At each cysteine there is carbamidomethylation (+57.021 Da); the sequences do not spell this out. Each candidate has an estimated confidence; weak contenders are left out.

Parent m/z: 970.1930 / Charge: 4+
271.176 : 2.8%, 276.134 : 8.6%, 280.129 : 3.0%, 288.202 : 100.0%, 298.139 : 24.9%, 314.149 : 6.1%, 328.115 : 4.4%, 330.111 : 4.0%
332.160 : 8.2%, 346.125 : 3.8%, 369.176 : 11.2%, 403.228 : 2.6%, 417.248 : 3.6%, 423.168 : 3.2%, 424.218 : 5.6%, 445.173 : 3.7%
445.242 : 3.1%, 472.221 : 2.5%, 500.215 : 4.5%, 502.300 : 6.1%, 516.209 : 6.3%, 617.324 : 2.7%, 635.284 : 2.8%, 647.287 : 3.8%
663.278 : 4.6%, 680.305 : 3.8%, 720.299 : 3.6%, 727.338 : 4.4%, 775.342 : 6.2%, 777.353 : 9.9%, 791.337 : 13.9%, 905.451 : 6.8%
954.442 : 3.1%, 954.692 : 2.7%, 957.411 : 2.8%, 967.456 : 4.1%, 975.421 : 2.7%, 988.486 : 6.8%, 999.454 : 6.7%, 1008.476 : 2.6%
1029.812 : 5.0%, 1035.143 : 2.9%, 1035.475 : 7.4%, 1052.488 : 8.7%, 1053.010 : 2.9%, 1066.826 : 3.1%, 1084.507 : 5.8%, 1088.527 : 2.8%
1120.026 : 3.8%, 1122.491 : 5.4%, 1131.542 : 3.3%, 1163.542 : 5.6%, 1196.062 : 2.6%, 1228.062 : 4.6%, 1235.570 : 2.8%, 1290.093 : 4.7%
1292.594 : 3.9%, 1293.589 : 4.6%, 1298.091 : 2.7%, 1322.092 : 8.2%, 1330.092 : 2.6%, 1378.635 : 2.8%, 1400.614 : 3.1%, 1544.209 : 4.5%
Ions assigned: 288.20: y2, 403.23: y3, 502.30: y4, 617.32: y5, 777.35: y6, 905.45: y7, 1052.49: y8, 999.45: y16(2+), 1084.51: y18(2+), 1120.03: y19(2+), 1163.54: y20(2+), 1228.06: y21(2+), 1293.59: y22(2+), 1322.09: y23(2+), 1378.64: y24(2+), 1544.21: y27(2+), 1029.81: y27(3+), 298.14: b3, 369.18: b4, 516.21: b5, 663.28: b6, 791.34: b7, 975.42: b9, 1122.49: b10, 1235.57: b11, 1292.59: b12, 271.18: y2-17, 988.49: y8-64, 967.46: y16-64(2+), 1131.54: y20-64(2+), 1196.06: y21-64(2+), 1290.09: y23-64(2+), 280.13: b3-18, 727.34: b7-64, 957.41: b9-18, 635.28: a6, 276.13: internal-FQ, 314.15: internal-PSF-18, 332.16: internal-PSF, 423.17: internal-M(ox)FQ, 445.17: internal-PEAM(ox), 445.24: internal-PSFL, 720.30: internal-PEAM(ox)FQ
Candidates, best first:
  APEAM(ox)FQPSFLGMESAGIHETTYNSIM(ox)KCDVDIR (confidence 99%)
PTMs: oxidation on M5 and oxidation on M27
Formula: C166H257N43O56S4
Calculated mass: 3876.7467 Da
Intensity explained: 81%
Measured neutral mass: 3876.743 Da
Order not fixed by the main ion series: A1-E3, P8-S9, G17-I18, H19-I26, I33-R34

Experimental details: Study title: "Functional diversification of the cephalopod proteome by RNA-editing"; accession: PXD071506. Species listed for the study: Homo sapiens and Doryteuthis pealeii. Digestion of the proteins employed trypsin. Fragmentation: HCD; instrument: Orbitrap Exploris 480.